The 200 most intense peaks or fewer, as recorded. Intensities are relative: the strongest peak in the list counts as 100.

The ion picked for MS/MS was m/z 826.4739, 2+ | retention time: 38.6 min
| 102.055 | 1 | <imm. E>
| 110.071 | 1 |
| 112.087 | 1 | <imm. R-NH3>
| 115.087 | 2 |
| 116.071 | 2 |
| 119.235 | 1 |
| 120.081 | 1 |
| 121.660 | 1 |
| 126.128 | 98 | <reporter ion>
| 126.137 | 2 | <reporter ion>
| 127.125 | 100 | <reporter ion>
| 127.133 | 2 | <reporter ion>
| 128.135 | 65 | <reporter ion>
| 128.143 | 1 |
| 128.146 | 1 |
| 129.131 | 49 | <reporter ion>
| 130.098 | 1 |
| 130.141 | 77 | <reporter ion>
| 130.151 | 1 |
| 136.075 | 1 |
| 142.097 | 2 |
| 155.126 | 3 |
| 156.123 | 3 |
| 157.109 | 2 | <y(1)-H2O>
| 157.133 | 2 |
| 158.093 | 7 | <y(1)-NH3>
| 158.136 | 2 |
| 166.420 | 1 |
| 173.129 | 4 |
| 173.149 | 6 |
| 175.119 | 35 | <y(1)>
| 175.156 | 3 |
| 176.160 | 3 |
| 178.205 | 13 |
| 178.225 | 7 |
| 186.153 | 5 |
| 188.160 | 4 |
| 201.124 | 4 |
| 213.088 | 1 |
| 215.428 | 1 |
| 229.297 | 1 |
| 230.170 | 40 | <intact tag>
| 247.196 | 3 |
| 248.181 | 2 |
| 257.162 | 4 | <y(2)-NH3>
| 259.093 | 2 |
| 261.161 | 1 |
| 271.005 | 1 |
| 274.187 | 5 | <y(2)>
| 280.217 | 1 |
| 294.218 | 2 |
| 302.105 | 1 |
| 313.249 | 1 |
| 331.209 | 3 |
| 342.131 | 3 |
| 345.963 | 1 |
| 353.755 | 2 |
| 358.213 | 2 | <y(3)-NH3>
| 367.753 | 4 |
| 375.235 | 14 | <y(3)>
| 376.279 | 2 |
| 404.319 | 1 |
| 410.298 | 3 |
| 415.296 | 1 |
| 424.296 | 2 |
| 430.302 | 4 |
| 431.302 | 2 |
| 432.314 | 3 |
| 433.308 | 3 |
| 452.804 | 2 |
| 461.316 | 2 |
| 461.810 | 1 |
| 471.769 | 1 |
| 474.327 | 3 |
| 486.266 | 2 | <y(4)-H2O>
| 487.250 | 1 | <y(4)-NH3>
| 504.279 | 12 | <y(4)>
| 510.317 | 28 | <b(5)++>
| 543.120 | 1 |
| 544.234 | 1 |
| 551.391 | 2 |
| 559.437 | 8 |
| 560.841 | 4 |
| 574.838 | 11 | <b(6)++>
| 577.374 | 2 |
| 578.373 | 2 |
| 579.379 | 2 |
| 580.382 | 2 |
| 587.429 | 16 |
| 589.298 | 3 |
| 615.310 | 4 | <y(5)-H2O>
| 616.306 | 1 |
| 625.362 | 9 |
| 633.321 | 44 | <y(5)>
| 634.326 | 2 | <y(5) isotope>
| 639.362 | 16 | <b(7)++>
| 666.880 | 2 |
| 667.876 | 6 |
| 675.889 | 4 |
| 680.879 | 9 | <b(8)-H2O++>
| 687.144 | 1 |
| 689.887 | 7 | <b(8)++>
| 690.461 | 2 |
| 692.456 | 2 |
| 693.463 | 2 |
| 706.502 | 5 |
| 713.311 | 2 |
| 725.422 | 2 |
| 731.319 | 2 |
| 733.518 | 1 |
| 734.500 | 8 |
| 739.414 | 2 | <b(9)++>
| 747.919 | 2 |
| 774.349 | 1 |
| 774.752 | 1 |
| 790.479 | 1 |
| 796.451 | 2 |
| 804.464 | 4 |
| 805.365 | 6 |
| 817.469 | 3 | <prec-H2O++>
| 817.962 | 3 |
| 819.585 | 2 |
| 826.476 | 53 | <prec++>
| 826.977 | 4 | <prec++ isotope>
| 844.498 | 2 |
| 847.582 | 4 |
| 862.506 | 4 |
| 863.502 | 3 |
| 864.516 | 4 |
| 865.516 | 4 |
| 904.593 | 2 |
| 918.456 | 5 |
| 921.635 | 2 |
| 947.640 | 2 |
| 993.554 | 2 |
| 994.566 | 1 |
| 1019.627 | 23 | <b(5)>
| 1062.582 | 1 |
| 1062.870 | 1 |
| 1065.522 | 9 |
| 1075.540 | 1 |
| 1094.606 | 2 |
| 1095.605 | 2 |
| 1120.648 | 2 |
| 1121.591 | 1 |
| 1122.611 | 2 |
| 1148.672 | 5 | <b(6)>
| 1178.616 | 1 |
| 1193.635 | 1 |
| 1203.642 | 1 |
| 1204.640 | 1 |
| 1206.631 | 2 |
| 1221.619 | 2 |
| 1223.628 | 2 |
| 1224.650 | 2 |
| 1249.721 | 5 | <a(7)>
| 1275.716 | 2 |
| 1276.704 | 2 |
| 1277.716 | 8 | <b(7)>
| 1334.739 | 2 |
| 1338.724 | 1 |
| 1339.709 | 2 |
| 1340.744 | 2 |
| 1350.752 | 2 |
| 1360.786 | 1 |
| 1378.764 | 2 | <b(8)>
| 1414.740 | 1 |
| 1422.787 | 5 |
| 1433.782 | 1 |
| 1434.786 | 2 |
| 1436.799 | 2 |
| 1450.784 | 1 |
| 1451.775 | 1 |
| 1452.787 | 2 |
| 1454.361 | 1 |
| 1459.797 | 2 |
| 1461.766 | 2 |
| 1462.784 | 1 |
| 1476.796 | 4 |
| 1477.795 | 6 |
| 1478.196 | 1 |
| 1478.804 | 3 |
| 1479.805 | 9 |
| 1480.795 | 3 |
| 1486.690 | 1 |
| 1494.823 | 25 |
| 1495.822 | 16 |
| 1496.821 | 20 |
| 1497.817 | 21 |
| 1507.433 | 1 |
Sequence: [TMT6plex]-TISK[TMT6plex]MEETVR, 80%
Observed mass: 1650.933 Da

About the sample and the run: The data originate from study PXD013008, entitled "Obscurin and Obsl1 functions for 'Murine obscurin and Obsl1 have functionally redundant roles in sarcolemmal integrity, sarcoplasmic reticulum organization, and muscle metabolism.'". Sample source (organism): Mus musculus. The sample: run type: fraction series; material: tibialis anterior muscle. Proteolysis was carried out with trypsin. Acquisition: HCD on LTQ Orbitrap Elite.